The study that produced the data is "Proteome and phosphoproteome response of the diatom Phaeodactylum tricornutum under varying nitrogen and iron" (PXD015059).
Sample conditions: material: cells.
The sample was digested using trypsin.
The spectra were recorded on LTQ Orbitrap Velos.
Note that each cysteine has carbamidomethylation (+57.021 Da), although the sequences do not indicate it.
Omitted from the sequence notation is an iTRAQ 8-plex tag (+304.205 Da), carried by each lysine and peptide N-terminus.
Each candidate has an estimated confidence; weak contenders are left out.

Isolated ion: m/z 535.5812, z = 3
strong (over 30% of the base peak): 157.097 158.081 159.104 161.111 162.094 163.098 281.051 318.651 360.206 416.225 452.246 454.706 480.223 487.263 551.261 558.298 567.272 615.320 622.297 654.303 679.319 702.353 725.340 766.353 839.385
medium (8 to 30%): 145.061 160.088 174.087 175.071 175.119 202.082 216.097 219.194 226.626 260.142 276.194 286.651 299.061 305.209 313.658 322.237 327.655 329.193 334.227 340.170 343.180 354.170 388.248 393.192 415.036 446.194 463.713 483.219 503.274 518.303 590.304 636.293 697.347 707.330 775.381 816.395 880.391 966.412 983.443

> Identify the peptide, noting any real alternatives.
M[Oxidation]DSANSGAASAM[Oxidation]R, probability 0.99

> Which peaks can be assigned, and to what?
175.119 is y1; 216.097 is internal SGA; 329.193 is y3-CH4SO; 393.192 is y3; 416.225 is y4-CH4SO; 452.246 is b1; 480.223 is y4; 487.263 is y5-CH4SO; 503.274 is b2-CH4SO; 551.261 is y5; 558.298 is y6-CH4SO; 567.272 is b2; 590.304 is b3-CH4SO; 615.320 is y7-CH4SO; 622.297 is y6; 636.293 is b3-H2O; 654.303 is b3; 679.319 is y7; 697.347 is a4; 702.353 is y8-CH4SO; 707.330 is b4-H2O; 725.340 is b4; 766.353 is y8; 816.395 is y9-CH4SO; 839.385 is b5; 880.391 is y9; 966.412 is b7-NH3; 983.443 is b7